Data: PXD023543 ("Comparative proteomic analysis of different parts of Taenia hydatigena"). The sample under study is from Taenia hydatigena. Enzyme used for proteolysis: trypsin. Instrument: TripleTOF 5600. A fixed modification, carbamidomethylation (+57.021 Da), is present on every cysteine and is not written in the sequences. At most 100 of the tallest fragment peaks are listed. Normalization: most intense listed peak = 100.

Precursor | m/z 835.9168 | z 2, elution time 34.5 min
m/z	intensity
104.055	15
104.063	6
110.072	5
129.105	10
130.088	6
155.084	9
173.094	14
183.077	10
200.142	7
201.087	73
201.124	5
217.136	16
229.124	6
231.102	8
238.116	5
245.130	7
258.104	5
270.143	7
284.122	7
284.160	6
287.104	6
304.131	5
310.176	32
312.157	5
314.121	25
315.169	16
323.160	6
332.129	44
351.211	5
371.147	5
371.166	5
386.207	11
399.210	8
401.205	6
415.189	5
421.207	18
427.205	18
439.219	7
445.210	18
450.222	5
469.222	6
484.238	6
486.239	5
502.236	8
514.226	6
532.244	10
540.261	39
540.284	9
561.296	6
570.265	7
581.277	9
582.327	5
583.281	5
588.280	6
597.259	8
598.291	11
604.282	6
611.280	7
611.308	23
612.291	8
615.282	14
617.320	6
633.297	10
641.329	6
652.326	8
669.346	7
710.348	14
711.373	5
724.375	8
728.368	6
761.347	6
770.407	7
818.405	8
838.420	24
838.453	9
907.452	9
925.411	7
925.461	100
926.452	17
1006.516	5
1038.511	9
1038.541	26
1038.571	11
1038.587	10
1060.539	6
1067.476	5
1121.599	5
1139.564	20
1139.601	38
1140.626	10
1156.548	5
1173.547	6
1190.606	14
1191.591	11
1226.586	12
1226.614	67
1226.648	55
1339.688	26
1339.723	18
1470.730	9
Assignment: EAMLSTISNLATEYK, probability 0.99
Mods: none
Chemical formula: C72H119N17O26S
Calculated mass: 1669.8233 Da
Share of listed intensity explained: 58%
Source protein: Perilipin-5 (TASK_LOCUS373, A0A0R3VT33)
Residues: 173-187
Measured neutral mass: 1669.819 Da
Fragment matches:
imm M 104.055
y1-NH3 130.088
a2 173.094
b2-H2O 183.077
b2 201.087
LS internal 201.124
ML-CO internal 217.136
ML internal 245.130
a3 304.131
y2 310.176
b3-H2O 314.121
ISN internal 315.169
b3 332.129
y3-H2O 421.207
b4-H2O 427.205
y3 439.219
b4 445.210
b5-H2O 514.226
b5 532.244
y4 540.261
y10-H2O^2 561.296
y5 611.308
b6-H2O 615.282
b6 633.297
y6 724.375
b7-H2O 728.368
y7 838.420
y8-H2O 907.452
y8 925.461
y9 1038.541
b10 1060.539
y10-H2O 1121.599
y10 1139.601
y11 1226.614
y12 1339.723
y13 1470.730